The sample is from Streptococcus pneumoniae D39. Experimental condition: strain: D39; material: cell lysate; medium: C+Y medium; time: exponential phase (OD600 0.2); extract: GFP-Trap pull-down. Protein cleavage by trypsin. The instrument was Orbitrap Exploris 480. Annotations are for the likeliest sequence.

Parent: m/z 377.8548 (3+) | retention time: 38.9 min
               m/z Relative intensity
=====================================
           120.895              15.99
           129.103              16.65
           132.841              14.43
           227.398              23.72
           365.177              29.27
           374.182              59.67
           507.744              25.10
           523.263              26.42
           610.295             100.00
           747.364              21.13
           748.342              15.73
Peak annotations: {"610.295": "y5+", "374.182": "y6++", "365.177": "y6-H2O++", "523.263": "y4+", "507.744": "y9-H2O++", "747.364": "y6+"}
Rank 1: VEGVHSFSNR (0.90)
Monoisotopic mass: 1130.5469 Da; Explained intensity: 75%; Protein: General stress protein, Gls24 family protein (SPD_0394, A0A0H2ZNA2); Observed mass: 1130.543 Da; Order taken from the database: V1-V4, F7-R10